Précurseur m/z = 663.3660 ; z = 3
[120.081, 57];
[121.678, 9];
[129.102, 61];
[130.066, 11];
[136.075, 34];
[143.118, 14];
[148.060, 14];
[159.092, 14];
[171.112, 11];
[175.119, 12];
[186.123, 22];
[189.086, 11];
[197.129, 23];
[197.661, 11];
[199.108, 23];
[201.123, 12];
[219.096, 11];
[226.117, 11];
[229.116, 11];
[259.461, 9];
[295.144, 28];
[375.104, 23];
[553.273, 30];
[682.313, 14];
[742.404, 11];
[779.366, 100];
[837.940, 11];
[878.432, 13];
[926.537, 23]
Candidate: GKALVDTGLAIAVPEGTYGR
Certainty: 65%
Alternative assignments: GKALVDTGIAIAVPEGTYGR [25%]
Leucine and isoleucine cannot be told apart here.
Precursor neutral mass: 1987.076 Da
Fragment matches (top candidate): [(120.08, "b3-H2O++"), (136.08, "imm(Y)"), (143.12, "int GL-CO"), (171.11, "int GL"), (175.12, "y1+"), (186.12, "b2+"), (197.13, "int VP"), (553.27, "y5+"), (682.31, "y6+"), (742.40, "b8+"), (779.37, "y7+"), (878.43, "y8+"), (926.54, "b10+")]

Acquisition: The sample: material: conidial surface peptides (trypsin shaving); medium: potato dextrose agar. The protease here was trypsin. Spectra from Q Exactive HF.